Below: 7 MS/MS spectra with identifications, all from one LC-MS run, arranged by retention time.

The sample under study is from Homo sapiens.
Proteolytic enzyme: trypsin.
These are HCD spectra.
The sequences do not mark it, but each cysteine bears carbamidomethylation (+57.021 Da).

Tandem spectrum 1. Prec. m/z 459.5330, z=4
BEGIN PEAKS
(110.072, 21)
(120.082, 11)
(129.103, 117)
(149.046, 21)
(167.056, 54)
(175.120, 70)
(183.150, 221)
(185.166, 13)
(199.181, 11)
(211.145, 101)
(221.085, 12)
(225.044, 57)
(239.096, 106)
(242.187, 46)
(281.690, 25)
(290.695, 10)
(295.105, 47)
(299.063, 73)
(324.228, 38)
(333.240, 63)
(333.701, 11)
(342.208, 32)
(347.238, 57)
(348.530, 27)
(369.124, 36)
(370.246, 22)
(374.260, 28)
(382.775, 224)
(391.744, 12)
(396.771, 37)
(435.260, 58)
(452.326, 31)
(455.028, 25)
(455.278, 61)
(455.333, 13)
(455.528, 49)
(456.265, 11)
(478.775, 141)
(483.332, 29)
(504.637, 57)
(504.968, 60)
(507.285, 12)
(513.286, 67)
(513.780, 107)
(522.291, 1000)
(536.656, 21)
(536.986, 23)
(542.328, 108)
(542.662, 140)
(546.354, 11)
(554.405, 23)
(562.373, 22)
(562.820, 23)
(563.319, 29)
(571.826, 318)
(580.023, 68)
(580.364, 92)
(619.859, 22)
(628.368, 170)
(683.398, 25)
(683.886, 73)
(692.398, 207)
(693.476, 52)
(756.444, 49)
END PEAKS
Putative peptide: PILKQLVSSSVHSKRR
Confidence: almost certain
Monoisotopic mass: 1834.0901 Da; Explained intensity: 76%; Bonds covered: 13 of 15; Order not shown by the fragments: S13-R15
Annotation: 175.120 = y1, 546.354 = y4, 342.208 = y5^2, 391.744 = y6^2, 435.260 = y7^2, 478.775 = y8^2, 522.291 = y9^2, 348.530 = y9^3, 571.826 = y10^2, 628.368 = y11^2, 692.398 = y12^2, 756.444 = y13^2, 504.637 = y13^3, 542.328 = y14^3, 580.023 = y15^3, 211.145 = b2, 324.228 = b3, 452.326 = b4, 290.695 = b5^2, 347.238 = b6^2, 396.771 = b7^2, 513.286 = y9-H2O^2, 513.780 = y9-NH3^2, 562.820 = y10-H2O^2, 619.859 = y11-NH3^2, 683.886 = y12-NH3^2, 562.373 = b5-H2O, 281.690 = b5-H2O^2, 183.150 = a2, 455.028 = prec-H2O^4, 455.278 = prec-NH3^4, 242.187 = internal LK, 370.246 = internal LKQ, 483.332 = internal ILKQ, 110.072 = imm(H), 455.528 = prec-NH3^4 iso1, 504.968 = y13^3 iso1, 542.662 = y14^3 iso1, 563.319 = y10-H2O^2 iso1

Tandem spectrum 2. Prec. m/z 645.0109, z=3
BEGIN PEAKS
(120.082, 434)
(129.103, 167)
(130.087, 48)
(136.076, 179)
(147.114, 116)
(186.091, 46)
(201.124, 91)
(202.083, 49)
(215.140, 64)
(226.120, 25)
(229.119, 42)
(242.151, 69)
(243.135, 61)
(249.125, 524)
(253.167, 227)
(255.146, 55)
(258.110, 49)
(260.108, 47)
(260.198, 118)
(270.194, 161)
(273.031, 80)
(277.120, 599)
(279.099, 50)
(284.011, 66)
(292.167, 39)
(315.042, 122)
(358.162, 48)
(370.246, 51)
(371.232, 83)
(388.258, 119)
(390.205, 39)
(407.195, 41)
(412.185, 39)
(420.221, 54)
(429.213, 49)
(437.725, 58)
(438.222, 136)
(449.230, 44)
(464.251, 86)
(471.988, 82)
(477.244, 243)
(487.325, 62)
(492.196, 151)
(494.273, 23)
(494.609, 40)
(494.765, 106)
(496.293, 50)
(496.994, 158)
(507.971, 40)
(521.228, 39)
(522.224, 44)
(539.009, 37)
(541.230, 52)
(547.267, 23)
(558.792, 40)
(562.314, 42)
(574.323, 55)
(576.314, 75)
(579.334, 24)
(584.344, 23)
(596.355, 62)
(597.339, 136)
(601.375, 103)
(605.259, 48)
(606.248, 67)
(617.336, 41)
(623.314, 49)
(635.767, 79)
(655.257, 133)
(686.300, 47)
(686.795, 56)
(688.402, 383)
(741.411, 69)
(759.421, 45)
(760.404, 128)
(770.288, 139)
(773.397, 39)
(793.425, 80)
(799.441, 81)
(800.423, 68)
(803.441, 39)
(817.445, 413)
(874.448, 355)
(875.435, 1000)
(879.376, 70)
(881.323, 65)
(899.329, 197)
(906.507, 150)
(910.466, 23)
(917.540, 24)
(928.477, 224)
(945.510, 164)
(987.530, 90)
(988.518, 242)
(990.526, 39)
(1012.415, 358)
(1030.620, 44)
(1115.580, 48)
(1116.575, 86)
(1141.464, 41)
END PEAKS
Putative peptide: LRPQ[Deamidated]TYDLQESNVQLK
Confidence: almost certain
Monoisotopic mass: 1931.9953 Da; Explained intensity: 48%; Bonds covered: 14 of 15; Order not shown by the fragments: P3-Q4
Annotation: 147.114 = y1, 260.198 = y2, 388.258 = y3, 487.325 = y4, 601.375 = y5, 688.402 = y6, 817.445 = y7, 945.510 = y8, 910.466 = y15^2, 270.194 = b2, 496.293 = b4, 597.339 = b5, 760.404 = b6, 875.435 = b7, 438.222 = b7^2, 988.518 = b8, 494.765 = b8^2, 1116.575 = b9, 558.792 = b9^2, 623.314 = b10^2, 773.397 = b13^2, 129.103 = y1-H2O, 130.087 = y1-NH3, 370.246 = y3-H2O, 371.232 = y3-NH3, 584.344 = y5-NH3, 799.441 = y7-H2O, 800.423 = y7-NH3, 928.477 = y8-NH3, 464.251 = y8-H2O^2, 253.167 = b2-NH3, 579.334 = b5-H2O, 429.213 = b7-H2O^2, 201.124 = internal DL-CO, 202.083 = internal SN, 229.119 = internal DL, 242.151 = internal LQ, 258.110 = internal QE, 279.099 = internal YD, 606.248 = internal PQ[Deamidated]TYD, 136.076 = imm(Y)

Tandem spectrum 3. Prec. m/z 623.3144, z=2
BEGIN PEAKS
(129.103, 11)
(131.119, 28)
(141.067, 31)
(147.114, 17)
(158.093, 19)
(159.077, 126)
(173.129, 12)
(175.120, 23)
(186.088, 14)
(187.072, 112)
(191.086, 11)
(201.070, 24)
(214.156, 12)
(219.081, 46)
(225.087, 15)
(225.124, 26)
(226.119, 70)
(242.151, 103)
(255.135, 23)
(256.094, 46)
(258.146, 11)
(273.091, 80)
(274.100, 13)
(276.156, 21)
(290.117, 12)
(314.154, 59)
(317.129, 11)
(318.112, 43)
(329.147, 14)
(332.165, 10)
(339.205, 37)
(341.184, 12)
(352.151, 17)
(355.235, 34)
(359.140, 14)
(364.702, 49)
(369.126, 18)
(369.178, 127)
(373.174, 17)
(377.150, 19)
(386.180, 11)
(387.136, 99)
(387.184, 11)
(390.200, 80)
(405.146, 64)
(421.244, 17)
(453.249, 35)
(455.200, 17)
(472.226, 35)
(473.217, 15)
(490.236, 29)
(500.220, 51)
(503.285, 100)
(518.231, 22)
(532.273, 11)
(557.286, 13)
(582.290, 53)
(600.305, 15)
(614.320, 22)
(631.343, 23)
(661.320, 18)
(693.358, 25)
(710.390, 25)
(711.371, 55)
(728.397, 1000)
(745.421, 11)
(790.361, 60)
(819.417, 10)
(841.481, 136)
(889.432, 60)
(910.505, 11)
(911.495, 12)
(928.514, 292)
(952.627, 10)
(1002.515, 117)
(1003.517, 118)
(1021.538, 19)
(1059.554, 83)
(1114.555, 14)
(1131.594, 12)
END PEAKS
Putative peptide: N[Deamidated]AMSLPQLNEK
Confidence: almost certain
Monoisotopic mass: 1244.6071 Da; Explained intensity: 72%; Bonds covered: 9 of 10; Order not shown by the fragments: N1-A2
Annotation: 147.114 = y1, 276.156 = y2, 390.200 = y3, 503.285 = y4, 631.343 = y5, 728.397 = y6, 364.702 = y6^2, 841.481 = y7, 421.244 = y7^2, 928.514 = y8, 1059.554 = y9, 187.072 = b2, 318.112 = b3, 405.146 = b4, 518.231 = b5, 129.103 = y1-H2O, 258.146 = y2-H2O, 373.174 = y3-NH3, 614.320 = y5-NH3, 710.390 = y6-H2O, 711.371 = y6-NH3, 910.505 = y8-H2O, 911.495 = y8-NH3, 557.286 = y10-NH3^2, 387.136 = b4-H2O, 500.220 = b5-H2O, 159.077 = a2, 290.117 = a3, 377.150 = a4, 490.236 = a5, 191.086 = internal MS-CO, 201.070 = internal MS-H2O, 214.156 = internal QL-CO, 219.081 = internal MS, 226.119 = internal PQ, 242.151 = internal QL, 314.154 = internal MSL-H2O, 332.165 = internal MSL, 339.205 = internal LPQ, 453.249 = internal PQLN, 582.290 = internal PQLNE

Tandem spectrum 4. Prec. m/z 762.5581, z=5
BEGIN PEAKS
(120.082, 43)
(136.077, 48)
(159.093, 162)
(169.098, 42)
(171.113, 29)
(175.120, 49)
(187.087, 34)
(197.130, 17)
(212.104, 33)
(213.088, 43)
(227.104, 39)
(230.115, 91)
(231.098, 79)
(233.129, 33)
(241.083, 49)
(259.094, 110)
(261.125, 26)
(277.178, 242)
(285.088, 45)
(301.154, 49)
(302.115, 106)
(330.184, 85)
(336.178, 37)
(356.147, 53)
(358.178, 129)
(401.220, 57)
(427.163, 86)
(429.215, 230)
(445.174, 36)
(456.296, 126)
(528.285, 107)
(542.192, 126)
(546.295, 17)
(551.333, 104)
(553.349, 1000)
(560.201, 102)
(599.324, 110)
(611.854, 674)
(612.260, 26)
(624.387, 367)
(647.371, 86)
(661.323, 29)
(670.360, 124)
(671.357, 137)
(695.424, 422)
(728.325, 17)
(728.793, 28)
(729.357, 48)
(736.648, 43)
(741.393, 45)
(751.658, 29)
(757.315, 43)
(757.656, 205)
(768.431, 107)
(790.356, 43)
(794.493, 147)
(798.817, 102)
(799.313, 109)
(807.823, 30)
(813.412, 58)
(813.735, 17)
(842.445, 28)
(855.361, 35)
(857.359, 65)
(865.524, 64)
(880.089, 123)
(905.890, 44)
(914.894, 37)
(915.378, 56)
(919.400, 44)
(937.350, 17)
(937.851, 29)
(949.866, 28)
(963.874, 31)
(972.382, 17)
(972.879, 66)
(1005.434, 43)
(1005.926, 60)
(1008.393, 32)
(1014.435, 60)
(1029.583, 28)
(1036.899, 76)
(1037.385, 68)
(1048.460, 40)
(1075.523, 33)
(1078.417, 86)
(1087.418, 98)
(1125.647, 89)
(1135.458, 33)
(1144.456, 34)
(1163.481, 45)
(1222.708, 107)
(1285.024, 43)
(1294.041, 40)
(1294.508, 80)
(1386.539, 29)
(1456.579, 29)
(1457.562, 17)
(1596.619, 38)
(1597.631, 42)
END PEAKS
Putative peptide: EEWDPEEGEGGYHGDEGAAGTITQAPPYAVAAPPLAR
Confidence: almost certain
Monoisotopic mass: 3807.7289 Da; Explained intensity: 66%; Bonds covered: 17 of 36; Order not shown by the fragments: P5-G17, I22-Q24, P27-Y28, P34-A36
Annotation: 175.120 = y1, 456.296 = y4, 553.349 = y5, 277.178 = y5^2, 624.387 = y6, 695.424 = y7, 794.493 = y8, 865.524 = y9, 1125.647 = y11, 1222.708 = y12, 611.854 = y12^2, 647.371 = y13^2, 259.094 = b2, 445.174 = b3, 560.201 = b4, 937.350 = b17^2, 1008.393 = b19^2, 1036.899 = b20^2, 1087.418 = b21^2, 1294.041 = b25^2, 241.083 = b2-H2O, 427.163 = b3-H2O, 542.192 = b4-H2O, 1078.417 = b21-H2O^2, 1285.024 = b25-H2O^2, 231.098 = a2, 169.098 = internal AP, 171.113 = internal AV, 212.104 = internal TQ-H2O, 213.088 = internal DP, 227.104 = internal PE, 230.115 = internal TQ, 233.129 = internal PY-CO, 261.125 = internal PY, 301.154 = internal TQA, 302.115 = internal WD, 356.147 = internal PEE, 358.178 = internal PPY, 429.215 = internal APPY, 528.285 = internal PPYAV, 599.324 = internal PPYAVA, 136.077 = imm(Y), 159.093 = imm(W), 937.851 = b17^2 iso1

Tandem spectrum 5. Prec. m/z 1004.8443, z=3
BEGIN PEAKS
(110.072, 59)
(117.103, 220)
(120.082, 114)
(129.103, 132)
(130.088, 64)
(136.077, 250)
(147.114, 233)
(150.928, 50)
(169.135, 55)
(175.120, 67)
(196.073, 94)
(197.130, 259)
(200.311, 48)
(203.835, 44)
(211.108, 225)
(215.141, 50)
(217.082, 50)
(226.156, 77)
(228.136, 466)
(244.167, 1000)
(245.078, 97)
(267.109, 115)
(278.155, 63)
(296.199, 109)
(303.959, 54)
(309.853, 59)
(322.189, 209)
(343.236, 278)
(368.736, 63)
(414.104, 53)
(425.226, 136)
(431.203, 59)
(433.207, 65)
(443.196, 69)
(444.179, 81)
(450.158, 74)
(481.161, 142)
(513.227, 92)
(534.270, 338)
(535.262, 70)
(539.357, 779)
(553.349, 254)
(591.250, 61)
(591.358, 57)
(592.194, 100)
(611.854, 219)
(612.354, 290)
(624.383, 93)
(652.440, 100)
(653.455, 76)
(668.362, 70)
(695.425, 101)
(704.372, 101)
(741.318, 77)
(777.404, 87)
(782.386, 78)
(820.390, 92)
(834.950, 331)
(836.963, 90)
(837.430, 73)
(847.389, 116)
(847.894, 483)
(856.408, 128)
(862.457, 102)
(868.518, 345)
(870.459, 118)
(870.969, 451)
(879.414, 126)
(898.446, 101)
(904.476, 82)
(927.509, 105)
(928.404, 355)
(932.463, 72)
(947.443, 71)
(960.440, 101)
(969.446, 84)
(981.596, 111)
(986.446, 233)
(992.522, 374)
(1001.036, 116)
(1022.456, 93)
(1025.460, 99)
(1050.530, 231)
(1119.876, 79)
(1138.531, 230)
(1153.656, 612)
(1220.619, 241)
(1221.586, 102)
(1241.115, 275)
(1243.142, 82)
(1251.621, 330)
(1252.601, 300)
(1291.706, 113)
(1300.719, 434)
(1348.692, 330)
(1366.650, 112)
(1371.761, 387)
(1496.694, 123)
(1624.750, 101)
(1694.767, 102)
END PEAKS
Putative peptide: [Acetyl]-NGAAGPHSPDPLLDEQAFGDLTDLPVVPK
Confidence: highly likely
Monoisotopic mass: 3011.4876 Da; Explained intensity: 44%; Bonds covered: 10 of 28; Order not shown by the fragments: N1-Q16, G19-D20, T22-D23, P25-V26
Annotation: 147.114 = y1, 244.167 = y2, 343.236 = y3, 539.357 = y5, 652.440 = y6, 868.518 = y8, 981.596 = y9, 1153.656 = y11, 1300.719 = y12, 1371.761 = y13, 129.103 = y1-H2O, 130.088 = y1-NH3, 226.156 = y2-H2O, 1243.142 = y23-H2O^2, 196.073 = b2-H2O, 267.109 = b3-H2O, 928.404 = b10-H2O, 513.227 = b11-H2O^2, 1138.531 = b12-H2O, 1251.621 = b13-H2O, 1252.601 = b13-NH3, 1366.650 = b14-H2O, 847.894 = b17-H2O^2, 169.135 = internal PV-CO, 197.130 = internal PV, 215.141 = internal LT, 217.082 = internal TD, 245.078 = internal DE, 296.199 = internal PVV, 110.072 = imm(H), 120.082 = imm(F)

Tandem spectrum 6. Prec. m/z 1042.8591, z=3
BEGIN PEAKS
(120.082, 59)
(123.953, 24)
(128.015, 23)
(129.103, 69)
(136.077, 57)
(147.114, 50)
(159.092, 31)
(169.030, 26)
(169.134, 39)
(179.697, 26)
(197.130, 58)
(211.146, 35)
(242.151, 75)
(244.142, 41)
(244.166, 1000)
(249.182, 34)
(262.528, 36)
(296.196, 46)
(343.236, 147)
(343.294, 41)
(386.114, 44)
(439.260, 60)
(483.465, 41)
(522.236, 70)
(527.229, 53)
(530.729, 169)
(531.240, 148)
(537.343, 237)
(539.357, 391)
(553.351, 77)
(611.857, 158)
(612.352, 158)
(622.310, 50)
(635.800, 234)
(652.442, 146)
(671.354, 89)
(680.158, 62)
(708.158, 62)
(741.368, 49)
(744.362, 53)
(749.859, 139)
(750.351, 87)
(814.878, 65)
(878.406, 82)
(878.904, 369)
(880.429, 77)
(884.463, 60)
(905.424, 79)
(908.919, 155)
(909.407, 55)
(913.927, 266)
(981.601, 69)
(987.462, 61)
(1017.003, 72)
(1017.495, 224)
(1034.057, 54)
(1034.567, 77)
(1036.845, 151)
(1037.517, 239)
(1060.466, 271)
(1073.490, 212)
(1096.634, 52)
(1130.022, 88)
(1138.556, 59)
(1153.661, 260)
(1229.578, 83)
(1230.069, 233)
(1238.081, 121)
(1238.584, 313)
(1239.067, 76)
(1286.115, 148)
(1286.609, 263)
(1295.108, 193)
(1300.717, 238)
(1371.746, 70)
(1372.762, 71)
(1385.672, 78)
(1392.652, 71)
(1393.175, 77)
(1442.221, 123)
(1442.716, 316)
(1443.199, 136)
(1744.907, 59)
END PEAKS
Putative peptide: RNGAAGPHSPDPLLDEQAFGDLTDLPVVPK
Confidence: highly likely
Monoisotopic mass: 3125.5782 Da; Explained intensity: 54%; Bonds covered: 14 of 29; Order not shown by the fragments: R1-N2, G3-D11, P12-D15, E16-Q17, T23-D24, P26-V27
Annotation: 147.114 = y1, 244.166 = y2, 343.236 = y3, 539.357 = y5, 652.442 = y6, 981.601 = y9, 1096.634 = y10, 1153.661 = y11, 1300.717 = y12, 1371.746 = y13, 1034.057 = y19^2, 136.077 = b2^2, 749.859 = b15^2, 913.927 = b18^2, 987.462 = b19^2, 1073.490 = b21^2, 1130.022 = b22^2, 1238.081 = b24^2, 1442.221 = b28^2, 129.103 = y1-H2O, 744.362 = b8-NH3, 522.236 = b11-NH3^2, 741.368 = b15-NH3^2, 905.424 = b18-NH3^2, 1229.578 = b24-NH3^2, 1286.115 = b25-NH3^2, 1036.845 = prec-H2O^3, 169.134 = internal PV-CO, 197.130 = internal PV, 211.146 = internal PL, 296.196 = internal PVV, 439.260 = internal DPLL, 120.082 = imm(F), 1034.567 = y19^2 iso1, 1238.584 = b24^2 iso1, 1286.609 = b25-NH3^2 iso1, 1442.716 = b28^2 iso1

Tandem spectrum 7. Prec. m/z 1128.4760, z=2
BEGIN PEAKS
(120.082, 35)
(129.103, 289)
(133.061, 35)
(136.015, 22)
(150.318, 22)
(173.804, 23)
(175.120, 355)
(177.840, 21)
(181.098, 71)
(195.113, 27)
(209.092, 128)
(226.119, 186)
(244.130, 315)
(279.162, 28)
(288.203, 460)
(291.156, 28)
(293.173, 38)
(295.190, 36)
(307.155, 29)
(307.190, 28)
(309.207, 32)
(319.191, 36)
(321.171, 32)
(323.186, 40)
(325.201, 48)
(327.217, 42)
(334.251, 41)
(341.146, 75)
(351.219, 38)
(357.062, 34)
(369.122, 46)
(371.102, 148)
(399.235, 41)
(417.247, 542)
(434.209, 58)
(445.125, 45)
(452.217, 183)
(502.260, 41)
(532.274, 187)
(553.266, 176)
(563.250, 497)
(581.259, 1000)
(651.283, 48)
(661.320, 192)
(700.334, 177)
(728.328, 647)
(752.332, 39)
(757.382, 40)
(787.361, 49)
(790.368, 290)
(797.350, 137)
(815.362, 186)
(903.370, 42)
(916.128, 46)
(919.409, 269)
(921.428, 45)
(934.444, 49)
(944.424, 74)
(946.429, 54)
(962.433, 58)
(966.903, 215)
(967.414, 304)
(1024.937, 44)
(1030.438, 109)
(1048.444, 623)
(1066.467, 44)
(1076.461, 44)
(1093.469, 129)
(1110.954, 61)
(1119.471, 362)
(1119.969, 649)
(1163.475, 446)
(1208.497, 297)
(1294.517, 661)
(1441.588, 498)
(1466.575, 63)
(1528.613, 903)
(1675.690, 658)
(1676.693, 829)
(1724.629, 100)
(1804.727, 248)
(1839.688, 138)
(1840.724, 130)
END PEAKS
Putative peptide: [Gln->pyro-Glu]-QPDKEFSFMDEEEEDEIR
Confidence: almost certain
Monoisotopic mass: 2254.9212 Da; Explained intensity: 83%; Bonds covered: 16 of 17; Order not shown by the fragments: Q1-P2
Annotation: 175.120 = y1, 288.203 = y2, 417.247 = y3, 532.274 = y4, 661.320 = y5, 790.368 = y6, 919.409 = y7, 1048.444 = y8, 1163.475 = y9, 1294.517 = y10, 1441.588 = y11, 1528.613 = y12, 1675.690 = y13, 1804.727 = y14, 966.903 = y15^2, 209.092 = b2, 452.217 = b4, 581.259 = b5, 728.328 = b6, 815.362 = b7, 962.433 = b8, 1093.469 = b9, 1208.497 = b10, 1466.575 = b12, 1839.688 = b15, 399.235 = y3-H2O, 1030.438 = y8-H2O, 434.209 = b4-H2O, 563.250 = b5-H2O, 797.350 = b7-H2O, 944.424 = b8-H2O, 181.098 = a2, 553.266 = a5, 700.334 = a6, 787.361 = a7, 1119.471 = prec-H2O^2, 1119.969 = prec-NH3^2, 244.130 = internal DK, 120.082 = imm(F), 1676.693 = y13 iso1